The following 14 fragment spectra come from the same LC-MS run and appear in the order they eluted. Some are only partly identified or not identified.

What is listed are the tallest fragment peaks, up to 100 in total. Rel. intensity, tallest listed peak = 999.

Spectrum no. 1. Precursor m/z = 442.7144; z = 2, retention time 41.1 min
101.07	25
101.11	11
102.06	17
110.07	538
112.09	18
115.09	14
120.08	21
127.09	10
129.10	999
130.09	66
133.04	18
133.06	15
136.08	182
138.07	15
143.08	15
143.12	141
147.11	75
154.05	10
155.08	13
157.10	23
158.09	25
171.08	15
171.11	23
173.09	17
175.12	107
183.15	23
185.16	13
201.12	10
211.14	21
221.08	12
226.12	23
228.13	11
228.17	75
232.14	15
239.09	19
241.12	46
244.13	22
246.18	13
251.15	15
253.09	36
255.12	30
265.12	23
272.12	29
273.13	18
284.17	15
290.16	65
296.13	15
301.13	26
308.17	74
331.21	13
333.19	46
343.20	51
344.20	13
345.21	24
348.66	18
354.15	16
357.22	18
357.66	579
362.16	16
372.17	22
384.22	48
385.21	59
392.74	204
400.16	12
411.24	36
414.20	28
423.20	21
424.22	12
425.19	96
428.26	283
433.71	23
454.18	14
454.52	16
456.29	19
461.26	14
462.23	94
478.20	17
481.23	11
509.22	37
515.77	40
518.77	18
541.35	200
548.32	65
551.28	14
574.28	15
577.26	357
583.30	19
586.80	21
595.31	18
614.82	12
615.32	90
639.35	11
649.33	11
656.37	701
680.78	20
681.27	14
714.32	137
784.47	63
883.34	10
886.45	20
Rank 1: GLHDETGR 99%
Precursor error: -0.6 ppm; Residues whose order the peaks leave open: none
Matched peaks: y6^2 = 357.66, immonium H = 110.07, y5 = 577.26, a2 = 143.12, y6 = 714.32, y1 = 175.12, y4 = 462.23, b3 = 308.17, b3-H2O = 290.16, y3 = 333.19, y7^2 = 414.20, y1-NH3 = 158.09, b2 = 171.11, prec-H2O^2 = 433.71, b4 = 423.20, y6-H2O^2 = 348.66, immonium R-NH3 = 112.09, immonium E = 102.06, y2 = 232.14

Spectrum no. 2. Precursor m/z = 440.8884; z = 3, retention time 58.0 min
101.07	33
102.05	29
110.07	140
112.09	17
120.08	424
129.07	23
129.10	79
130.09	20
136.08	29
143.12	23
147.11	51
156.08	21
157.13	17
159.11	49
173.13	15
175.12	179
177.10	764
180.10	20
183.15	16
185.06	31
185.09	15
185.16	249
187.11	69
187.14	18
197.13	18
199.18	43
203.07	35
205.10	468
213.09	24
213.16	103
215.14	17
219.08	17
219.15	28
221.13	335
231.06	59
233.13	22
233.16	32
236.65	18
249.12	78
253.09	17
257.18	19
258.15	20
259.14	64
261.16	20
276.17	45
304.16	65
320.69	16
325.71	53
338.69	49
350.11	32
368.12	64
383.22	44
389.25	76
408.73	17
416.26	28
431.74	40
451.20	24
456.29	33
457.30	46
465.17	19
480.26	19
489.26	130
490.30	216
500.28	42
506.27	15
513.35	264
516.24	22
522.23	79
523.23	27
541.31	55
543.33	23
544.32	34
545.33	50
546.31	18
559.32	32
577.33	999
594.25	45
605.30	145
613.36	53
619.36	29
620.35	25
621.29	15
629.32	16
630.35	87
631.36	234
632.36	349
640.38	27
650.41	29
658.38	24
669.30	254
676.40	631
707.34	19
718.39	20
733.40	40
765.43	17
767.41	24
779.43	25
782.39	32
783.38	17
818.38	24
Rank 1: DDLPDDHPLKR 65%
Matched peaks: y4 = 513.35, y1 = 175.12, immonium H = 110.07, y8^2 = 489.26, b2 = 231.06, y5^2 = 325.71, y6^2 = 383.22, a2 = 203.07, y5 = 650.41, y4^2 = 257.18, y8-H2O^2 = 480.26, y6 = 765.43, immonium R-NH3 = 112.09

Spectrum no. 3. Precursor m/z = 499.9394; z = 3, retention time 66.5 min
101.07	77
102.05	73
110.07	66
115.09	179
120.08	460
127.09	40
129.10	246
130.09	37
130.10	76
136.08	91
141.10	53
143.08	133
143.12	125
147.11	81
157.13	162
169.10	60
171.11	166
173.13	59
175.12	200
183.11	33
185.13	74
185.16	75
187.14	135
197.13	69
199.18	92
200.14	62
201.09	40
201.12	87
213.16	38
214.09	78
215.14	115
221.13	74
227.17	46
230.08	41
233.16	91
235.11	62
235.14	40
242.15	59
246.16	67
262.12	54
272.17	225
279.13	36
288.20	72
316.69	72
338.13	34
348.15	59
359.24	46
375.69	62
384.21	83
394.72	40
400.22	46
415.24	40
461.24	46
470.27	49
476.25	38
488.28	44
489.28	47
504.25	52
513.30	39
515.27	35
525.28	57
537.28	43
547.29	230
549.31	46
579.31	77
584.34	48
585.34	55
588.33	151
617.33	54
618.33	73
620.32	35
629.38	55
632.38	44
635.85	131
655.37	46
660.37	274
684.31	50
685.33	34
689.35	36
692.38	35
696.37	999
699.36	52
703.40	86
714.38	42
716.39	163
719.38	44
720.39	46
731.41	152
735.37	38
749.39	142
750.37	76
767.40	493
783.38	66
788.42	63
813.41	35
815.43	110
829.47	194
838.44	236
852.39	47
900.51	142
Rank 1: AKEAFLAAQ[-17.0265]PELAR 75%
Matched peaks: y6 = 696.37, y7 = 767.40, immonium F = 120.08, b6 = 660.37, y8 = 838.44, b5 = 547.29, y1 = 175.12, internal AA-CO = 115.09, internal LA-CO = 157.13, b7 = 731.41, y7-H2O = 749.39, internal AA = 143.08, y7^2 = 384.21, y7-NH3 = 750.37, internal LA = 185.13, immonium E = 102.05, y2 = 246.16, b2 = 200.14, y7-NH3^2 = 375.69, internal EAF = 348.15, y5 = 585.34, y4-H2O = 470.27, b4 = 400.22, internal EAFL = 461.24, y3 = 359.24, y4 = 488.28, b7-NH3 = 714.38, internal EA = 201.09, internal KEAF = 476.25, internal Q[-17.0265]PE = 338.13, b2-NH3 = 183.11

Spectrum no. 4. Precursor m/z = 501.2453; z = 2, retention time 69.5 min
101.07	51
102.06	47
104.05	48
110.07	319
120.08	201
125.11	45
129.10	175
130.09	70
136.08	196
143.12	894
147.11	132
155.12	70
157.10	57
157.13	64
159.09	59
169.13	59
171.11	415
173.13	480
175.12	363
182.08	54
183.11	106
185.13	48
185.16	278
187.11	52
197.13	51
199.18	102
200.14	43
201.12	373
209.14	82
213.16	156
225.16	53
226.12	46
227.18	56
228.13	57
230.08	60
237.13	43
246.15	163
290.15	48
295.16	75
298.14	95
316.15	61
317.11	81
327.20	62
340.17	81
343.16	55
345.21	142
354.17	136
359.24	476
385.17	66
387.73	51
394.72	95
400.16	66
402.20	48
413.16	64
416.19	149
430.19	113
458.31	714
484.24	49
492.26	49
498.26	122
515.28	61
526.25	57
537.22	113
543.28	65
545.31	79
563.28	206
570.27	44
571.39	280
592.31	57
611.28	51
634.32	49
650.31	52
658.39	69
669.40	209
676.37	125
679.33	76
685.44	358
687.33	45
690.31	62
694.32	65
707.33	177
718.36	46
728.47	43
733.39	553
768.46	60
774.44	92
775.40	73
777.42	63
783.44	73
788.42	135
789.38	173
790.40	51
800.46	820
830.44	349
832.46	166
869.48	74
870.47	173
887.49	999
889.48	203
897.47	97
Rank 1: GIHDFHLY 65%
Matched peaks: a2 = 143.12, b2 = 171.11, immonium H = 110.07, immonium F = 120.08, immonium Y = 136.08, b6 = 707.33, y6^2 = 416.19, b6^2 = 354.17, a6 = 679.33, y2 = 295.16, y5 = 694.32, y1 = 182.08, y4^2 = 290.15, b5 = 570.27

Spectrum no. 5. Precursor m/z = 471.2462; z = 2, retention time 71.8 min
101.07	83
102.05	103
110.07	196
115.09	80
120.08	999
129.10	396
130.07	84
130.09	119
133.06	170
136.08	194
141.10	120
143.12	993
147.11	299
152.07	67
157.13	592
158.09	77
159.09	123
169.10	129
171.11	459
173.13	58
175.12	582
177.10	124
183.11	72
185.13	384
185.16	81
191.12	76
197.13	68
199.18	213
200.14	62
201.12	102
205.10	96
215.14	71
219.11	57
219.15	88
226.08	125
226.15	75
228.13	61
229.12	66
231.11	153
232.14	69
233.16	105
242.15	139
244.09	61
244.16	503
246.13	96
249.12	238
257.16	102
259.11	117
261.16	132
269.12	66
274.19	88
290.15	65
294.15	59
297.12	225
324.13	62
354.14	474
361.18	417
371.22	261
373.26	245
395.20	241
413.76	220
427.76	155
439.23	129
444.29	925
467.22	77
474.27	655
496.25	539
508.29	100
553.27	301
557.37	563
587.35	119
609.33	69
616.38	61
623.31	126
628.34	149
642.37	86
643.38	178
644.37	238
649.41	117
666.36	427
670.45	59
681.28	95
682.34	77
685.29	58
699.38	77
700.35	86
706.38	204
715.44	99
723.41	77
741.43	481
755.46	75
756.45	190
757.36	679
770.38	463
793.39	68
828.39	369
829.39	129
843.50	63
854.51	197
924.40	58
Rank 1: AVFDLTM[+15.9949]K isolated at M+1 90%
Source protein: Dehydrogenase (RL0478, Q1MM31); Position in protein: 66-73; Residues whose order the peaks leave open: A1-V2
Matched peaks: immonium F = 120.08, a2 = 143.12, y6 = 770.38, b2 = 171.11, y1-H2O = 129.10, y1 = 147.11, y3 = 395.20, y6-CH4SO = 706.38, y5 = 623.31, y1-NH3 = 130.09, y4 = 508.29, y4-NH3^2 = 246.13, y2 = 294.15

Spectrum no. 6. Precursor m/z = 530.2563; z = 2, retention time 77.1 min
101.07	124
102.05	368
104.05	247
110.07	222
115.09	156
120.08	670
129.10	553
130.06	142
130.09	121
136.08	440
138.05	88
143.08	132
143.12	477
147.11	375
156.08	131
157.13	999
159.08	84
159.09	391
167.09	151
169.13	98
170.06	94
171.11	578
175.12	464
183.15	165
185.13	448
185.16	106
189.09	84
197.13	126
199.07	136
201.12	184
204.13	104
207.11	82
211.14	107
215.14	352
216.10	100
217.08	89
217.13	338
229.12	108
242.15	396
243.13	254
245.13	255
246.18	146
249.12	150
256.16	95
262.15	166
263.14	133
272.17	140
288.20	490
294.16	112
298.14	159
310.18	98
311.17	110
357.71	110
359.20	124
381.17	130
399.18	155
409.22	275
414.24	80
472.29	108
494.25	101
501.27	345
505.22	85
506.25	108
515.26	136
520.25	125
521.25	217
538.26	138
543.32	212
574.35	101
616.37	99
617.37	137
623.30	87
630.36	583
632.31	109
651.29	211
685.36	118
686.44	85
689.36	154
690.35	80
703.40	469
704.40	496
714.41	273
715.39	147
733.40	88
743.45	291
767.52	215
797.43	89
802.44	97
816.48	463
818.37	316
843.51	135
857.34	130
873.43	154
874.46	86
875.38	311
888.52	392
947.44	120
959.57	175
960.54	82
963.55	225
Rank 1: ALAELEFSR plus an aluminium ion in place of three protons (+23.958 Da), site not determined 75%
Matched peaks: a2 = 157.13, immonium F = 120.08, y1 = 175.12, b2 = 185.13, immonium E = 102.05, y7 = 875.38, y3 = 409.22, y2-NH3 = 245.13, prec-H2O^2 = 521.25, b6 = 651.29, y2 = 262.15, y4 = 538.26, y4-H2O = 520.25, b3 = 256.16

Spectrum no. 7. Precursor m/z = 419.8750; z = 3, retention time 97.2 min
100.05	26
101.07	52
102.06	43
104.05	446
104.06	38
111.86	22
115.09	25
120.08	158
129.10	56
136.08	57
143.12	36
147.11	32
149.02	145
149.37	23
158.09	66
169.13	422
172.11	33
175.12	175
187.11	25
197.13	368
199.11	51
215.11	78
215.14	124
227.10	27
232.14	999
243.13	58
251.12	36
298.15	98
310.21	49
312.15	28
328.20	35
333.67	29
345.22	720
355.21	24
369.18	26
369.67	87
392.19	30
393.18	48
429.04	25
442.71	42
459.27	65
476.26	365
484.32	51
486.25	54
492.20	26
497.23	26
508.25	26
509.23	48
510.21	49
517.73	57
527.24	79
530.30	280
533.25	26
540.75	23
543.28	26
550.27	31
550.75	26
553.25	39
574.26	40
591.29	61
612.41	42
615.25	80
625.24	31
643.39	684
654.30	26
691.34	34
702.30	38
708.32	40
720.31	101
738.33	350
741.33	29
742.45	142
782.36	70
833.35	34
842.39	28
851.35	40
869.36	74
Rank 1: LESVTLDMLGR and an aluminium ion in place of three protons (+23.958 Da), position not fixed by the fragments 90%
Matched peaks: y2 = 232.14, y3 = 345.22, immonium M = 104.05, y4 = 476.26, y1 = 175.12, a2 = 215.14, y5 = 615.25, y2-NH3 = 215.11, b7 = 782.36, y1-NH3 = 158.09, b2 = 243.13, immonium E = 102.06, y3-NH3 = 328.20, b3-H2O = 312.15, y9^2 = 508.25, internal SV = 187.11

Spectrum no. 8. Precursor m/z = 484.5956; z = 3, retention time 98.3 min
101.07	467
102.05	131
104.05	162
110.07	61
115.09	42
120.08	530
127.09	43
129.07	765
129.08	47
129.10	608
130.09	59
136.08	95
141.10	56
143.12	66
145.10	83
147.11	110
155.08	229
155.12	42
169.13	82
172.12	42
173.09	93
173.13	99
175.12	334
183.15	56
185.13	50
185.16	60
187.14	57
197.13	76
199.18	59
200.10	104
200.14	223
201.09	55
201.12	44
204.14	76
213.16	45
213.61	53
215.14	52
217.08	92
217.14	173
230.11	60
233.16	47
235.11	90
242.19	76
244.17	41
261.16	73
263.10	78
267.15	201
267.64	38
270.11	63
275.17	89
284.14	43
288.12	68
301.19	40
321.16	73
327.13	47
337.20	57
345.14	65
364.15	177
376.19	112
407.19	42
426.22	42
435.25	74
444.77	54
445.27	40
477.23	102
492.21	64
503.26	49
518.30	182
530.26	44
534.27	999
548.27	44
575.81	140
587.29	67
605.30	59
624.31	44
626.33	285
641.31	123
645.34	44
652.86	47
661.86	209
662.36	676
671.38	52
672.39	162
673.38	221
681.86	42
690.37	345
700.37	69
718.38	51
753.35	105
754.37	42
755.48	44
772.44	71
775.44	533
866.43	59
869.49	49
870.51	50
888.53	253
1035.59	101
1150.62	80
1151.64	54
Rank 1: AGATDFLLKPFDR isolated at M+1 99%
Residues whose order the peaks leave open: P10-D12
Matched peaks: y4 = 534.27, b2 = 129.07, y5 = 662.36, y6 = 775.44, immonium F = 120.08, a2 = 101.07, y12^2 = 690.37, y1 = 175.12, y10^2 = 626.33, y7 = 888.53, internal AT-H2O = 155.08, y11^2 = 661.86, y8^2 = 518.30, internal TDF = 364.15, y9^2 = 575.81, internal DFL = 376.19, b3 = 200.10, internal TDFL = 477.23, y8 = 1035.59, internal AT = 173.09, internal TD = 217.08, internal DF-CO = 235.11, internal AT-CO = 145.10, y9 = 1150.62, internal DF = 263.10, internal LK = 242.19, internal FL = 261.16, internal ATD = 288.12, internal GATD = 345.14, internal ATD-H2O = 270.11, internal GAT = 230.11, y7^2 = 444.77, y7-H2O = 870.51, internal FL-CO = 233.16, y11-H2O^2 = 652.86, y5-NH3 = 645.34, y12-NH3^2 = 681.86, y4^2 = 267.64

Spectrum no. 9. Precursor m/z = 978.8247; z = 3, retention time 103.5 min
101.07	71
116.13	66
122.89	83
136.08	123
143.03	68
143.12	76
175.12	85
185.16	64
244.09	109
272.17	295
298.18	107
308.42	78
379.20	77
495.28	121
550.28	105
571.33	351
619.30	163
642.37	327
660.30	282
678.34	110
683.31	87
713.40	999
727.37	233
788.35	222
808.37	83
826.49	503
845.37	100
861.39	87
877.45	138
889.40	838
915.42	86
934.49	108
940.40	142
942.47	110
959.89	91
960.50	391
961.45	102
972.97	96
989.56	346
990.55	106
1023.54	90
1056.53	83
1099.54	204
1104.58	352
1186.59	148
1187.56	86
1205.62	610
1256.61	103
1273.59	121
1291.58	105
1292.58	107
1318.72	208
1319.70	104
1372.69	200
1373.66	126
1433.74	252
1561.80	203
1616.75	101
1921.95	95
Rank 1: ARDTTDQTPLSSVQDLTDYIAAGNKPR isolated at M+1 99%
Residues whose order the peaks leave open: A1-D6, P9-L10, G23-K25
Matched peaks: y7 = 713.40, b8 = 889.40, y11 = 1205.62, y8 = 826.49, y10 = 1104.58, y5 = 571.33, y9 = 989.56, y6 = 642.37, y2 = 272.17, b6 = 660.30, y13 = 1433.74, b7 = 788.35, y12 = 1318.72, b10 = 1099.54, y14 = 1561.80, b13 = 1372.69, b11 = 1186.59, immonium Y = 136.08, y9^2 = 495.28, b12 = 1273.59, internal DQ = 244.09, internal PLS = 298.18, b10^2 = 550.28, b18^2 = 972.97, y1 = 175.12, b15^2 = 808.37, immonium Q = 101.07

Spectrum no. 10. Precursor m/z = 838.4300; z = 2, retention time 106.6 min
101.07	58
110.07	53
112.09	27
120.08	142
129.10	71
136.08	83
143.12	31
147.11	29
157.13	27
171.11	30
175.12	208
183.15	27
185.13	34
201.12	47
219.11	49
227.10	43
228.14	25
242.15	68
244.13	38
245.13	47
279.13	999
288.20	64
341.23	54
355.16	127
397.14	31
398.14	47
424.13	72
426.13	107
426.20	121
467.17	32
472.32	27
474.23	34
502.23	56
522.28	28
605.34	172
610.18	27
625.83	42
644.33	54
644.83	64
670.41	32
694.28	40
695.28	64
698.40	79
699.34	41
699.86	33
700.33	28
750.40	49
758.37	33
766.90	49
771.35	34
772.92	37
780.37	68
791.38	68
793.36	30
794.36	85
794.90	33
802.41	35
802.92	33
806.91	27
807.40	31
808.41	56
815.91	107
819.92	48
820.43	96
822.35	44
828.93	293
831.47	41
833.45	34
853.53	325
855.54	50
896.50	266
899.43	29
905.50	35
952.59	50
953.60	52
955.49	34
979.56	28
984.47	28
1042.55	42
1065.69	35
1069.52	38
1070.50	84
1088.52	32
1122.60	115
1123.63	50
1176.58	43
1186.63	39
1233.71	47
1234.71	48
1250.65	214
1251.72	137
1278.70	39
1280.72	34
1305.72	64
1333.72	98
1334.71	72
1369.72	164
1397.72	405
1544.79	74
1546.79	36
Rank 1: AIRPM[+15.9949]LPTPEQFPY 99%
Precursor error: +0.9 ppm; Residues whose order the peaks leave open: P4-L6, P7-T8, P9-E10, P13-Y14
Matched peaks: y2 = 279.13, b12 = 1397.72, b8 = 896.50, b11 = 1250.65, immonium F = 120.08, internal PEQ = 355.16, y3 = 426.20, b10 = 1122.60, b12-CH4SO = 1333.72, immonium Y = 136.08, b6 = 698.40, y6 = 780.37, immonium Q = 101.07, internal PEQF = 502.23, b3 = 341.23, b11^2 = 625.83, b2 = 185.13, y13^2 = 802.92, a6 = 670.41, internal PTPEQF = 700.33, immonium R-NH3 = 112.09, a2 = 157.13

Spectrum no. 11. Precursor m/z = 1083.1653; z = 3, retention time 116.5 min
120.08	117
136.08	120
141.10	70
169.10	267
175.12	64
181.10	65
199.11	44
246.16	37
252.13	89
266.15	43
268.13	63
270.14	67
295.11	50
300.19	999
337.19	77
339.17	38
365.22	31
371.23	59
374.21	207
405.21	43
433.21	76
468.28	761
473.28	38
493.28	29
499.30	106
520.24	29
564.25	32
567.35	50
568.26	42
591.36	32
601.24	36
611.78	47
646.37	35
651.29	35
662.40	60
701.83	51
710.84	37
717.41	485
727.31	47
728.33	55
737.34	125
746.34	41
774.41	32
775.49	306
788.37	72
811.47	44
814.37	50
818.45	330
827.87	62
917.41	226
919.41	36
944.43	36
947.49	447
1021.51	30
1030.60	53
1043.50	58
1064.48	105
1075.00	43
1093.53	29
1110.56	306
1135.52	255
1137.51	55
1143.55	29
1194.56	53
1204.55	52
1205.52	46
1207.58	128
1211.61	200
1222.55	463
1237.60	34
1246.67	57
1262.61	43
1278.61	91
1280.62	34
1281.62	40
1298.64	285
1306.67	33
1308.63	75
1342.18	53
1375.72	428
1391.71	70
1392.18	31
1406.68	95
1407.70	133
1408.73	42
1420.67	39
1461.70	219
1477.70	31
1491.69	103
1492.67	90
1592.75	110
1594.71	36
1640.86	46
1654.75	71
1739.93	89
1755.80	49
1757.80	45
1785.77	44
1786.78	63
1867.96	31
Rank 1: RIDTC[+57.0215]AAEFASPTAYMYSTYETPFVGAAR isolated at M+1 99%
Residues whose order the peaks leave open: R1-A7, P12-A14, P23-F24, G26-A27
Matched peaks: y7 = 717.41, b11 = 1222.55, y9 = 947.49, y8 = 818.45, y10 = 1110.56, y12 = 1298.64, b10 = 1135.52, b8 = 917.41, y13 = 1461.70, y4 = 374.21, y11 = 1211.61, b14-H2O^2 = 737.34, immonium Y = 136.08, immonium F = 120.08, y14 = 1592.75, b9 = 1064.48, b14 = 1491.69, b27-NH3^2 = 1492.67, internal PTA-H2O = 252.13, internal PTAY = 433.21, b7 = 788.37, b15 = 1654.75, internal PTA = 270.14, internal PT-H2O = 181.10, y1 = 175.12, b16 iso1 = 1786.78, b15^2 = 827.87, a11 = 1194.56, b11-H2O = 1204.55, b13-H2O^2 = 701.83, y15 = 1755.80, b11^2 = 611.78, internal PTAYMY = 727.31, b11-NH3 = 1205.52, a16 = 1757.80, internal PT = 199.11, b16 = 1785.77, b10^2 = 568.26, b14^2 = 746.34, y12-NH3 = 1281.62, y5 = 473.28, y2 = 246.16, y12-H2O = 1280.62, internal PTAYM = 564.25, y10-NH3 = 1093.53

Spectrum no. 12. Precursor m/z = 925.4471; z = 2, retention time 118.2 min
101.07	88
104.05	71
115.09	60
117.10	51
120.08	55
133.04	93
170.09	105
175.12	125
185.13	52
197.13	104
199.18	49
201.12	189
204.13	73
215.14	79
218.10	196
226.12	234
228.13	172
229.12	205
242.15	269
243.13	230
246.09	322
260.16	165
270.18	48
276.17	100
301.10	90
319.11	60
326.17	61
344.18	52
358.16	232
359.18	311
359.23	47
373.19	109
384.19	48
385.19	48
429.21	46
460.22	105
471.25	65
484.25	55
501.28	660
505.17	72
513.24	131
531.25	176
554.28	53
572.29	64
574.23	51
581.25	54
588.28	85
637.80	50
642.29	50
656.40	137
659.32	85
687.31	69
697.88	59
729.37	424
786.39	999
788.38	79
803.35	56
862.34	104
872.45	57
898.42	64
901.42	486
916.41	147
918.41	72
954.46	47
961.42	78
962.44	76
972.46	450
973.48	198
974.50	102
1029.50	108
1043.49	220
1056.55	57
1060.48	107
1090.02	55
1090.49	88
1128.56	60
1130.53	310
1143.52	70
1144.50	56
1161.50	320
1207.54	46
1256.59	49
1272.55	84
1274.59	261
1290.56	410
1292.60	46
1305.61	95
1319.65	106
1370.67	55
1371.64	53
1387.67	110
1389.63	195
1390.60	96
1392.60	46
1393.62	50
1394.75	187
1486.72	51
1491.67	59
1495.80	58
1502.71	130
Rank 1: GTPQFPQC[+57.0215]GFSGQVVQI 90%
Precursor error: -1.7 ppm; Residues whose order the peaks leave open: G1-Q4, P6-C8, G9-S11, G12-Q13, Q16-I17
Matched peaks: y2-H2O = 242.15, y2-NH3 = 243.13, b5 = 531.25, a3 = 228.13, y2 = 260.16, b8 = 916.41, b5-H2O = 513.24, y12 = 1319.65, immonium C(cam) = 133.04, immonium Q = 101.07, b14 = 1491.67, immonium F = 120.08, b4 = 384.19, y3 = 359.23, b13 = 1392.60, b11 = 1207.54

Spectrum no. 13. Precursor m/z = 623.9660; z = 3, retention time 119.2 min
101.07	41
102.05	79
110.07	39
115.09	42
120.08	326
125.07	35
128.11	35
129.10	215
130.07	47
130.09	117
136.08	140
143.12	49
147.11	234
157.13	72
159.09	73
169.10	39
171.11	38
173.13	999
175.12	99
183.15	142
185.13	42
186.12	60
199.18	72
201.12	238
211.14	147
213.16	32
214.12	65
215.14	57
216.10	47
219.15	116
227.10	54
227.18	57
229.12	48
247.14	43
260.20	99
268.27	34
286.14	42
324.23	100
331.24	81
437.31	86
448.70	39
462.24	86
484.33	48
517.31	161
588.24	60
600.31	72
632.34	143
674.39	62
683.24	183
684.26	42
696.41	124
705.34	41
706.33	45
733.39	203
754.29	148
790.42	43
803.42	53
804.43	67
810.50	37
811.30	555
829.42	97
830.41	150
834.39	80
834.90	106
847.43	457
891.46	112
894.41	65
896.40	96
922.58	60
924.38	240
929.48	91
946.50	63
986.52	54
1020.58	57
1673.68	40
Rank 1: SIDDLDAGIVNTDWALK and an aluminium ion in place of three protons (+23.958 Da), position not fixed by the fragments 90%
Matched peaks: a2 = 173.13, b8 = 811.30, y7 = 847.43, b9 = 924.38, b2 = 201.12, y1 = 147.11, y1-H2O = 129.10, y6 = 733.39, b6 = 683.24, y4 = 517.31, y7-NH3 = 830.41, b7 = 754.29, y5 = 632.34, y1-NH3 = 130.09, y2 = 260.20, y7-H2O = 829.42, a9 = 896.40, y8-NH3 = 929.48, y3 = 331.24, immonium W = 159.09, internal AL-CO = 157.13, internal VN = 214.12, y8 = 946.50, internal VN-CO = 186.12, internal GI-CO = 143.12, internal DL = 229.12, internal NT = 216.10, internal AL = 185.13, internal GI = 171.11, internal IV = 213.16

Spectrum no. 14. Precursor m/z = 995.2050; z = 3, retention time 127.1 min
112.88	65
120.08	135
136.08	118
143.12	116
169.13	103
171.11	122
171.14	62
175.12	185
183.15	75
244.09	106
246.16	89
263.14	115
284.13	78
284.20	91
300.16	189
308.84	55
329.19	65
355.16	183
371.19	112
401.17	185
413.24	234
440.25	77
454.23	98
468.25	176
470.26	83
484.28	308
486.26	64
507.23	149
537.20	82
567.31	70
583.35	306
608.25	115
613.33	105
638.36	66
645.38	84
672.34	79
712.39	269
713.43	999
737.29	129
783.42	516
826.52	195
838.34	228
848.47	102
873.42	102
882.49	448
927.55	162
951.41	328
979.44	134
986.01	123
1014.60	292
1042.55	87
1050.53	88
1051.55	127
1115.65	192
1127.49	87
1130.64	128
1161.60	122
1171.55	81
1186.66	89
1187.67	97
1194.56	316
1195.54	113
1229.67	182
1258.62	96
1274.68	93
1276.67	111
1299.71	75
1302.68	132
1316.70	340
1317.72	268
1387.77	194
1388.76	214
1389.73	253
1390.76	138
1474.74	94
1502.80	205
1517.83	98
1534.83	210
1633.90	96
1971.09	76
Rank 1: AVIEAVEAVLPEGAVFASNTSTLPISGLAR isolated at M+1 95%
Residues whose order the peaks leave open: A1-V2, L10-A14, P24-L28
Matched peaks: y7 = 713.43, b8 = 783.42, b9 = 882.49, y13 = 1316.70, b5 = 484.28, b6 = 583.35, y10 = 1014.60, b7 = 712.39, b4 = 413.24, y15 = 1534.83, y8 = 826.52, y14 = 1387.77, y11 = 1115.65, internal EAV = 300.16, y1 = 175.12, internal PEGA = 355.16, y12 = 1229.67, y9 = 927.55, immonium F = 120.08, y20-NH3^2 = 986.01, b2 = 171.11, a2 = 143.12, internal AVEA = 371.19, y26-H2O^2 = 1276.67, internal PEGAV = 454.23, y16 = 1633.90, b3 = 284.20, y2 = 246.16, y21-NH3^2 = 1042.55, internal PEG = 284.13, y13-NH3 = 1299.71

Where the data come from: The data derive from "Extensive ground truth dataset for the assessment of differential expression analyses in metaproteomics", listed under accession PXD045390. The protease here was trypsin. Peptides were fragmented with HCD and the spectra were recorded on Orbitrap Exploris 480.